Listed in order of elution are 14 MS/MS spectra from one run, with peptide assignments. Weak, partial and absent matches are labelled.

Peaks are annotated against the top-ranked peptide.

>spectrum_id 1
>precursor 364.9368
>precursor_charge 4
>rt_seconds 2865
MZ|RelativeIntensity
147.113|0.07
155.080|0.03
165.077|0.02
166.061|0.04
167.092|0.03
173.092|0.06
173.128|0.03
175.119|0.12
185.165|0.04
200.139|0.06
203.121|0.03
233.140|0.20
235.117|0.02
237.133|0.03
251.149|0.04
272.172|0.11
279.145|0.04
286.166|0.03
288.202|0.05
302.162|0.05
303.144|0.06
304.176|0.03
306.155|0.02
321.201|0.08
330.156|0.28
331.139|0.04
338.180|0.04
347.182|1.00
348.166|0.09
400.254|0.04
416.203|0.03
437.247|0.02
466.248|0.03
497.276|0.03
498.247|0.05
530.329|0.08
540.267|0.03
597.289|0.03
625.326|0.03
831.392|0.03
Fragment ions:
175.119 y1 +R
272.172 y2 +P
466.248 y3 +H[+57.0215]
597.289 y4 +M
831.392 y6 +PH
416.203 y6++
497.276 b4
185.165 a2
Top candidate: LVHFEPHMH[+57.0215]PR
Probability: 35%
Not ruled out: none in contention

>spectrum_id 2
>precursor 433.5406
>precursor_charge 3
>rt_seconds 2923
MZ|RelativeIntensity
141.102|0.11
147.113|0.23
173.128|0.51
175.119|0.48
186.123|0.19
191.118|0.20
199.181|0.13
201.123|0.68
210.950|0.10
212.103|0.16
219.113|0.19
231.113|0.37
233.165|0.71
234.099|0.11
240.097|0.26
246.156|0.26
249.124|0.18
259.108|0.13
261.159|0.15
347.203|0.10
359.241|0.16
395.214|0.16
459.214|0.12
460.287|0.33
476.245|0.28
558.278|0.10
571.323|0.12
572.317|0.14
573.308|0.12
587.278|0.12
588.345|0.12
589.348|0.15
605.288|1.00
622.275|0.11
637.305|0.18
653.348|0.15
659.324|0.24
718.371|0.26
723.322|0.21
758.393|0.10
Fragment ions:
175.119 y1 +R
459.214 y3 +HM[+15.9949]
622.275 y4 +Y
723.322 y5 +T
395.214 y3-CH4SO
558.278 y4-CH4SO
659.324 y5-CH4SO
758.393 y6-CH4SO
240.097 b2-H2O
Top candidate: EQAFVTYHM[+15.9949]R at M+1
Probability: 60%
Not ruled out: none in contention

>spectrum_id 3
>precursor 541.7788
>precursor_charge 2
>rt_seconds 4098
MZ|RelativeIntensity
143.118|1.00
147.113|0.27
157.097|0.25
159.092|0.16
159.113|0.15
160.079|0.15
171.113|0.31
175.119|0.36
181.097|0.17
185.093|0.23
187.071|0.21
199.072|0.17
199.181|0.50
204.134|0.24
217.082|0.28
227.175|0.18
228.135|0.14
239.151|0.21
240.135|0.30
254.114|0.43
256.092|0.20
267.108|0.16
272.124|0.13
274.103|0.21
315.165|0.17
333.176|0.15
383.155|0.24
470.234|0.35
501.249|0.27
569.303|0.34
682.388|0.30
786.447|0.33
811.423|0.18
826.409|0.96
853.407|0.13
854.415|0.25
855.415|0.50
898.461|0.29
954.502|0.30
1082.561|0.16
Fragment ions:
147.113 y1 +K
204.134 y2 +G
333.176 y3 +E
470.234 y4 +H
569.303 y5 +V
682.388 y6 +I
811.423 y7 +E
898.461 y8 +S
185.093 b2 +[+27.9949]-GV
272.124 b3 +S
315.165 y3-H2O
254.114 b3-H2O
383.155 b4-H2O
157.097 a2
Top candidate: [+27.9949]-GVSEIVHEGK
Probability: 80%
Not ruled out: none in contention

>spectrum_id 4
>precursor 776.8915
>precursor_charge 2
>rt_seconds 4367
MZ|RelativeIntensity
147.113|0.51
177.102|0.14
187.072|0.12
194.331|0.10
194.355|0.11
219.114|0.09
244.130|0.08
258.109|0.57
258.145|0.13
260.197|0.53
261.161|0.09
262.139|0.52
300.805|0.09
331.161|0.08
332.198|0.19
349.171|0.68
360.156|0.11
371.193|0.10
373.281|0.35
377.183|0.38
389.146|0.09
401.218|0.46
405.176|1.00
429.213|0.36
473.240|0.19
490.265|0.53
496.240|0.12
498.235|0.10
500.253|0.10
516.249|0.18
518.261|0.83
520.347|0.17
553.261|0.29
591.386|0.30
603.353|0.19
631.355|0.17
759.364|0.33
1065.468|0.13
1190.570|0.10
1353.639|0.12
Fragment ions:
147.113 y1 +K
1190.570 y10
1353.639 y11 +Y
1065.468 b9
258.145 y2-H2O
Top candidate: KAYTEEDLDLVEK
Probability: 80%
Not ruled out: none in contention

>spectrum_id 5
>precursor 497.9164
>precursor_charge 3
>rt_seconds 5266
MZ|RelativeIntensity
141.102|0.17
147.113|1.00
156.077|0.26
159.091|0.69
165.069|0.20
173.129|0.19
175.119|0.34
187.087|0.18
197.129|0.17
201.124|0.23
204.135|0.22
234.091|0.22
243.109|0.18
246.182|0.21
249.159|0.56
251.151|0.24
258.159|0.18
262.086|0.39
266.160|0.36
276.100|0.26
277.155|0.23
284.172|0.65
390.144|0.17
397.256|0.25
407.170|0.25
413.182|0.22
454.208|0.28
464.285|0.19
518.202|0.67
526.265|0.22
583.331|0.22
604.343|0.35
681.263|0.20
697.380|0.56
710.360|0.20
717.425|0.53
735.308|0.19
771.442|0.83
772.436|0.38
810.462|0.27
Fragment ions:
147.113 y1 +K
284.172 y2 +H
397.256 y3 +L
583.331 y4 +W
697.380 y5 +N
810.462 y6 +L
276.100 b2 +M[+15.9949]Q
390.144 b3 +N
518.202 b4 +Q
681.263 b5 +Y
266.160 y2-H2O
454.208 b4-CH4SO
159.091 imm W
Top candidate: M[+15.9949]QNQYLNWLHK at M+1
Probability: 90%
Not ruled out: none in contention
Modifications: oxidation on M1
Bonds covered: 9 of 10
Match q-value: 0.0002

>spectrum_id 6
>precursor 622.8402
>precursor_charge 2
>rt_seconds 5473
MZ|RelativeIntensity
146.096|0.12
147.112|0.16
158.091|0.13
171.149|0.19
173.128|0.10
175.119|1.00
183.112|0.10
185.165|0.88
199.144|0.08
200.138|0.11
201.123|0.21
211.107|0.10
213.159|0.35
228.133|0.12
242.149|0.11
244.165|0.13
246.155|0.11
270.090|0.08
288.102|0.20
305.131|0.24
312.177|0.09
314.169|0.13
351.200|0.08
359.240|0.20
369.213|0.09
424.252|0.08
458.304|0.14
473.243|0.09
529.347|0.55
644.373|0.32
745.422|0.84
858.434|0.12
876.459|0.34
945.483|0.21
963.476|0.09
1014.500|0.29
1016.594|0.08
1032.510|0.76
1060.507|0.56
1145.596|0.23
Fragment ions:
175.119 y1 +R
246.155 y2 +A
359.240 y3 +L
458.304 y4 +V
529.347 y5 +A
644.373 y6 +D
745.422 y7 +T
876.459 y8 +M
945.483 y9 +S[-18.0106]
473.243 y9++
1032.510 y10 +S
1145.596 y11 +L
213.159 b2 +VL
369.213 b4 +SS[-18.0106]
158.091 y1-NH3
1014.500 y10-H2O
351.200 b4-H2O
185.165 a2
173.128 int LS-CO
183.112 int LS-H2O
201.123 int LS
270.090 int SS[-18.0106]M-H2O
288.102 int SS[-18.0106]M
Top candidate: VLSS[-18.0106]MTDAVLAR
Probability: 85%
Not ruled out: none in contention
Modifications: dehydration on S4
Bonds covered: 11 of 11
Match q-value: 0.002

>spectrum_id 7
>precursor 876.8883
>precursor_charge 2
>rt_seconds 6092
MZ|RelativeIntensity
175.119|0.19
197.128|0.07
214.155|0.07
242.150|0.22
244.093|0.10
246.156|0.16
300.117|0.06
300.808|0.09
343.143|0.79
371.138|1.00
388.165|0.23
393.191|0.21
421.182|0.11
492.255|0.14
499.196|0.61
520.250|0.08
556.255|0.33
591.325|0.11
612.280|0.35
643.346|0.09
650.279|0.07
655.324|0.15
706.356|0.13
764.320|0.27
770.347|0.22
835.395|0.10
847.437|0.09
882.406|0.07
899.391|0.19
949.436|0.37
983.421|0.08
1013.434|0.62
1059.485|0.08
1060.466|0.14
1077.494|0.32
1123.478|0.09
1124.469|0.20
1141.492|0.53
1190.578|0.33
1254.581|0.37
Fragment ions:
175.119 y1 +R
246.156 y2 +A
393.191 y3 +M[+15.9949]
556.255 y4 +Y
655.324 y5 +V
770.347 y6 +D
899.391 y7 +E
1013.434 y8 +N
1141.492 y9 +Q
1254.581 y10 +L
371.138 b4
499.196 b5 +Q
612.280 b6 +L
983.421 b9 +QNE
492.255 y4-CH4SO
591.325 y5-CH4SO
706.356 y6-CH4SO
835.395 y7-CH4SO
949.436 y8-CH4SO
1077.494 y9-CH4SO
1123.478 y9-H2O
1124.469 y9-NH3
1190.578 y10-CH4SO
343.143 a4
214.155 int LQ-CO
242.150 int LQ
244.093 int NE
Top candidate: C[+39.9949]GGLQLQNEDVYM[+15.9949]AR
Probability: 70%
Not ruled out: none in contention

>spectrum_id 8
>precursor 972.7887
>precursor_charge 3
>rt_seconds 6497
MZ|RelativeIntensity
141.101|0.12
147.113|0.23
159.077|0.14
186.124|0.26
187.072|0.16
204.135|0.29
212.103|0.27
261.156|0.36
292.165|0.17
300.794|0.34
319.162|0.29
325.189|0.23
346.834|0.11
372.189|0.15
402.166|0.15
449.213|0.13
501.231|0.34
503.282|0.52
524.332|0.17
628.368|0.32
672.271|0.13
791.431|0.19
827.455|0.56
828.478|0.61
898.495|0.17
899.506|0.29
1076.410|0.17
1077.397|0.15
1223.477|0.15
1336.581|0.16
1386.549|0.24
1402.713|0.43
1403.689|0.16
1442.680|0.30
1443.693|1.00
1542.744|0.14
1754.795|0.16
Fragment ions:
147.113 y1 +K
204.135 y2 +G
319.162 y3 +D
628.368 y6 +PLV
791.431 y7 +Y
1402.713 y13
159.077 b2 +GT
1076.410 b9
1223.477 b10 +F
1386.549 b11 +Y
186.124 y2-H2O
325.189 int PNL
Top candidate: GTH[+57.0215]MENAYDFYKPNLASEYPLVDGK
Probability: 30%
Not ruled out: none in contention

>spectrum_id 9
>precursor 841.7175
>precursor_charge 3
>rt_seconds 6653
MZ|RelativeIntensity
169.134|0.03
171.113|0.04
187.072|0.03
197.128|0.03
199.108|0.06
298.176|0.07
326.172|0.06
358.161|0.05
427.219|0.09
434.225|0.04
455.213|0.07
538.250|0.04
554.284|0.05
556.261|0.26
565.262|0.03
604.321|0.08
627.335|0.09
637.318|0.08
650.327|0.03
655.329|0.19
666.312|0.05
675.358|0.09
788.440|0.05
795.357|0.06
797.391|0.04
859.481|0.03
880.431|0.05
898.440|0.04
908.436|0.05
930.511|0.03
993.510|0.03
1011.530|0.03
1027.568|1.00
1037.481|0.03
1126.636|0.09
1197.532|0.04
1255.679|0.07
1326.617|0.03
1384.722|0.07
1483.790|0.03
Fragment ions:
434.225 y4
565.262 y5 +M
666.312 y6 +T
795.357 y7 +E
908.436 y8 +L
1037.481 y9 +E
1197.532 y10 +C[+57.0215]
650.327 b5
797.391 b6 +F
898.440 b7 +T
1011.530 b8 +L
1326.617 b11 +GEE
880.431 b7-H2O
993.510 b8-H2O
Top candidate: VIH[+57.0215]NEFTLGEEC[+57.0215]ELETMTGEK
Probability: 45%
Not ruled out: [+57.0215]-VIHNEFTLGEEC[+57.0215]ELETMTGEK 20%

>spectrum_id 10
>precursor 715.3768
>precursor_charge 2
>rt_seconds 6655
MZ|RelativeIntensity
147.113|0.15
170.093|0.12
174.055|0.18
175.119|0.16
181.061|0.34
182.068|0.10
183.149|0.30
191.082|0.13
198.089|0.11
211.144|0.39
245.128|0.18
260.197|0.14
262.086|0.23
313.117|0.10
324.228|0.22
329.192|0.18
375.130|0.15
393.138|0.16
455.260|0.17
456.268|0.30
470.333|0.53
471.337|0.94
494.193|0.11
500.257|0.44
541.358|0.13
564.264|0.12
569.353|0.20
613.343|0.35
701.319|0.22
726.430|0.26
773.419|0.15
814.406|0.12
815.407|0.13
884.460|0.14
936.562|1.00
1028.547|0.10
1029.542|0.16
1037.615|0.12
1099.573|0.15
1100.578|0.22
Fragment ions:
175.119 y1 +R
329.192 y3 +PG
500.257 y5 +GN
613.343 y6 +L
726.430 y7 +L
936.562 y9 +PL
1037.615 y10 +T
393.138 b3 +SSW[+31.9898]
494.193 b4 +T
375.130 b3-H2O
324.228 int PLL
Top candidate: SSW[+31.9898]TPLLLGNPGR
Probability: 85%
Not ruled out: none in contention
Modifications: dioxidation on W3
Bonds covered: 7 of 12
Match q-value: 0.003

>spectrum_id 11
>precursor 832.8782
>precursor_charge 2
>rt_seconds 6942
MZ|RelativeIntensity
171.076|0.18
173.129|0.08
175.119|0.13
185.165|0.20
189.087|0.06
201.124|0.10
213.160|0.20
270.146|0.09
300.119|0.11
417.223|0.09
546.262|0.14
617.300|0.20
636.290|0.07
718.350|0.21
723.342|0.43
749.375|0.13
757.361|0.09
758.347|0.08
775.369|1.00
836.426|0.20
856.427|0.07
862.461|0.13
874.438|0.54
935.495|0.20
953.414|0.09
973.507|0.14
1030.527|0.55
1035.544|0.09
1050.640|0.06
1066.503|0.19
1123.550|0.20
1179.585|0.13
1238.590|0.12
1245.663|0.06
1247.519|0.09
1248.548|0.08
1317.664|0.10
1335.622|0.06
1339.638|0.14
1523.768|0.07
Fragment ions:
201.124 b2 +LS
1247.519 b11
173.129 a2
Top candidate: LSGTTLEFC[+57.0215]TDIQSA and a sodium ion in place of a proton (+21.982 Da), position not fixed by the fragments
Probability: 30%
Not ruled out: none in contention

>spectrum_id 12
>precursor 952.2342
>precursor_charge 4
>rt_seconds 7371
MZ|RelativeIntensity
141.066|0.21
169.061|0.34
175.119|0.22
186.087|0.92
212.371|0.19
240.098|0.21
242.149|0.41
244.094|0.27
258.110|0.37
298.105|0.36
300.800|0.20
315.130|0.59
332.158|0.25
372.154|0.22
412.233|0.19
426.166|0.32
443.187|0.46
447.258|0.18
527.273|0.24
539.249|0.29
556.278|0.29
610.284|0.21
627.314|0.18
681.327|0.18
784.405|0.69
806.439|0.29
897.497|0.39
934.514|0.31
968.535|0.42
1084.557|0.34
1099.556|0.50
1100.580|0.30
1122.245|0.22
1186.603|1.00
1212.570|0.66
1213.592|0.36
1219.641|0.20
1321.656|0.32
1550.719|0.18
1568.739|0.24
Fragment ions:
175.119 y1 +R
527.273 y5
784.405 y8 +GSI
897.497 y9 +I
968.535 y10 +A
1568.739 y16
186.087 b2 +AN
315.130 b3 +E
443.187 b4 +Q
556.278 b5 +L
627.314 b6 +A
1321.656 y13-H2O
1550.719 y16-H2O
169.061 b2-NH3
298.105 b3-NH3
426.166 b4-NH3
539.249 b5-NH3
610.284 b6-NH3
681.327 b7-NH3
240.098 int EQ-H2O
244.094 int NE
258.110 int EQ
372.154 int NEQ
Top candidate: ANEQLAAVVAETQKN[+0.9840]GTISVVLGGDHSM[+15.9949]AIGSISGHAR
Probability: 80%
Not ruled out: none in contention

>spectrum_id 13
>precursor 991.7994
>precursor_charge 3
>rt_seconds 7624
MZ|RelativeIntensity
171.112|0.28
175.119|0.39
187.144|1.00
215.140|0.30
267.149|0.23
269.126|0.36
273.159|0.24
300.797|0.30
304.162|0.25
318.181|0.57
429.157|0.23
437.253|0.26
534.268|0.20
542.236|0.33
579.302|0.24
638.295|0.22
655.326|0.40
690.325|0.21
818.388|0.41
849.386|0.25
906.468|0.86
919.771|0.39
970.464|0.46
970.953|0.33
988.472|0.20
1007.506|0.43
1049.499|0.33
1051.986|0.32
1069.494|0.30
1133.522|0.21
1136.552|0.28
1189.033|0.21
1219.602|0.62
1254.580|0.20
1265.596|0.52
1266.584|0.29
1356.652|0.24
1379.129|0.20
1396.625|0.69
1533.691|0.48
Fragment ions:
175.119 y1 +R
906.468 y7
1007.506 y8 +T
1136.552 y9 +E
1265.596 y10 +E
1396.625 y11 +M
1533.691 y12 +H
1133.522 y18++
1254.580 y20++ +NQ
171.112 b2 +IG
318.181 b3 +F
579.302 b5 +FN
1069.494 b9
690.325 b6-NH3
818.388 b7-NH3
1189.033 b20-NH3++
Top candidate: IGFFNQQYAEQLHMEETPTEYLQR at M+1
Probability: 65%
Not ruled out: IGFFN[+0.9840]QQYAEQLHMEETPTEYLQR 15%; IGFFNQ[+0.9840]QYAEQLHMEETPTEYLQR 5%

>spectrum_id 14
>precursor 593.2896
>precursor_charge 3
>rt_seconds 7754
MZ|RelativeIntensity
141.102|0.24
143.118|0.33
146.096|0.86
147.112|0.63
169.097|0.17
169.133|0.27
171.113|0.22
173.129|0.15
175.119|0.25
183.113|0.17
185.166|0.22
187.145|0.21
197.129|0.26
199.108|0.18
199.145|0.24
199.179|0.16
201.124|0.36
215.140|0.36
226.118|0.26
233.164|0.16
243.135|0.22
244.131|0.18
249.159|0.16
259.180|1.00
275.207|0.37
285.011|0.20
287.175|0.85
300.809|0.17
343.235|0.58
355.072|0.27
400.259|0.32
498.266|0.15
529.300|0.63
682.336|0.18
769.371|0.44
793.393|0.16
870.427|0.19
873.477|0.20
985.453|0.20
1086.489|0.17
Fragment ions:
147.112 y1 +K
275.207 y2 +K
682.336 y5 +YED
769.371 y6 +S
870.427 y7 +T
985.453 y8 +D
1086.489 y9 +T
287.175 b2 +[+26.0157]-LF
400.259 b3 +L
529.300 b4 +E
259.180 a2
215.140 int LE-CO
243.135 int LE
244.131 int DK
Top candidate: [+26.0157]-LFLEYTDTSYEDKK
Probability: 90%
Not ruled out: none in contention
Modifications: an acetaldehyde adduct on the N-terminus
Bonds covered: 10 of 13
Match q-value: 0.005

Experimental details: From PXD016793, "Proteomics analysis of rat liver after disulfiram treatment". Organism(s): Rattus norvegicus. Conditions of this sample: strain: Sprague-Dawley; material: liver; treatment: disulfiram; dose: 100 mg/kg body weight; medium: standard diet; time: 12 weeks. The digesting enzyme was trypsin. The instrument was Q Exactive, and the fragmentation method was HCD.